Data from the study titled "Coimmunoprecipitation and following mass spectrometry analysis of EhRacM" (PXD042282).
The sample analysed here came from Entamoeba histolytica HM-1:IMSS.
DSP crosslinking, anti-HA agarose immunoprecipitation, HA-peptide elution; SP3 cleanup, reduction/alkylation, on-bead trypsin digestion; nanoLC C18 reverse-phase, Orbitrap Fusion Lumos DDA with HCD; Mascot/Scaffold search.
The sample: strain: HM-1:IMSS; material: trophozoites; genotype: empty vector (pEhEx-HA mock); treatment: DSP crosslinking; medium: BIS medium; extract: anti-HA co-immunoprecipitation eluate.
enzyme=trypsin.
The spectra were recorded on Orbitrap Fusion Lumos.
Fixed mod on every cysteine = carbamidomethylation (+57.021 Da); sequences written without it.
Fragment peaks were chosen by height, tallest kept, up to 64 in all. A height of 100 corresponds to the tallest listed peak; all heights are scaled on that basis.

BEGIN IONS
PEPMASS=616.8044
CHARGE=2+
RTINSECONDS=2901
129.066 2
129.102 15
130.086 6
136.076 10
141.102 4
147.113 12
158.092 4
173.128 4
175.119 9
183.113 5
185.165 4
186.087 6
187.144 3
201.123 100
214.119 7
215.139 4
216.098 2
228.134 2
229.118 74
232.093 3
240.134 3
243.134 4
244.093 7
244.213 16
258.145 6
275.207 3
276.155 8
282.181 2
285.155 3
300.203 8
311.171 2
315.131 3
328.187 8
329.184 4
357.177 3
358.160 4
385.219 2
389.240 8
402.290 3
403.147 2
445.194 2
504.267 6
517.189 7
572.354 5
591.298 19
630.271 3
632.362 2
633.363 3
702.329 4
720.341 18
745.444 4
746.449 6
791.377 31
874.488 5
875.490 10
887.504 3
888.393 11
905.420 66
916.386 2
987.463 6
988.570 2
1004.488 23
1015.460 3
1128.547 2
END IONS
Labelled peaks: 147.113 [y1], 276.155 [y2], 389.240 [y3], 504.267 [y4], 591.298 [y5], 720.341 [y6], 791.377 [y7], 905.420 [y8], 1004.488 [y9], 229.118 [b2], 328.187 [b3], 129.102 [y1-H2O], 130.086 [y1-NH3], 258.145 [y2-H2O], 702.329 [y6-H2O], 888.393 [y8-NH3], 987.463 [y9-NH3], 201.123 [a2], 158.092 [internal-NA-CO], 186.087 [internal-NA], 214.119 [internal-VN], 215.139 [internal-IE-CO], 243.134 [internal-IE], 285.155 [internal-VNA], 315.131 [internal-NAE], 358.160 [internal-DIE], 403.147 [internal-AESD], 445.194 [internal-ESDI]
Rank 1: DLVNAESDIEK
Match probability: 99%
Modified residues: none; Formula: C51H85N13O22; Monoisotopic mass: 1231.5932 Da; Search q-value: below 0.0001; Taxon: Entamoeba histolytica; Precursor neutral mass: 1231.594 Da